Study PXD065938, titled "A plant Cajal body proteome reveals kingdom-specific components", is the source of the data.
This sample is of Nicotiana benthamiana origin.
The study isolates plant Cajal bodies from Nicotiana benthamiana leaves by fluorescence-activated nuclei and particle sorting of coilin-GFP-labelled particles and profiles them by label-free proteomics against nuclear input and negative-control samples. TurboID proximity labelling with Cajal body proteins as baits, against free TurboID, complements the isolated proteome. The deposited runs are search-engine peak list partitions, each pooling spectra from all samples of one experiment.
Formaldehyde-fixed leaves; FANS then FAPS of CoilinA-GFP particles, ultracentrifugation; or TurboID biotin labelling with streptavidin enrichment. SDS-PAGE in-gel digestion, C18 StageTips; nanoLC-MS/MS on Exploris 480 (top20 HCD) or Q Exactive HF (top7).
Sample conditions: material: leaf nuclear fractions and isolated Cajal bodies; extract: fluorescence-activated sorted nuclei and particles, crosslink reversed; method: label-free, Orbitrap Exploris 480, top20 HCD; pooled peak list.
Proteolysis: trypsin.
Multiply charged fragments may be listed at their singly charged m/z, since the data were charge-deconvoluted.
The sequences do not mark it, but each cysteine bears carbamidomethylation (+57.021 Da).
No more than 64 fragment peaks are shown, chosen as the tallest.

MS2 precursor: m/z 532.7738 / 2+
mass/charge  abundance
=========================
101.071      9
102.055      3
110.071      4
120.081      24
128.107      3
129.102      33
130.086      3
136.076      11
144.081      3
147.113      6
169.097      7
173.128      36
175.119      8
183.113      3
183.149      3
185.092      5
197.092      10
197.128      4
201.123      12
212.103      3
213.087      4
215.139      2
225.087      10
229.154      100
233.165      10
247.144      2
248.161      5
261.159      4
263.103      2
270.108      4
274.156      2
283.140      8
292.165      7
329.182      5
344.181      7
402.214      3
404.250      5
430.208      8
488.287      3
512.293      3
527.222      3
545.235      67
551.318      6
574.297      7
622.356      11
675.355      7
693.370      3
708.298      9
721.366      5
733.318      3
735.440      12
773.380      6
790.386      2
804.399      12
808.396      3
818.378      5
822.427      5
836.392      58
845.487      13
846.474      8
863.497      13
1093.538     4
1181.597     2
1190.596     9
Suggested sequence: KYPGGAFDPL
Estimated confidence: leaning, 65%
Measured neutral mass: 1063.533 Da
Matched peaks: 229.154 [y2], 545.235 [int PGGAFD], 836.392 [b8], 120.081 [imm F], 136.076 [imm Y], 283.140 [int PGGA], 430.208 [int PGGAF], 292.165 [b2], 344.181 [y3], 574.297 [b6], 773.380 [y8], 721.366 [b7], 818.378 [b8-H2O], 693.370 [a7], 808.396 [a8], 212.103 [int PGG], 274.156 [b2-H2O]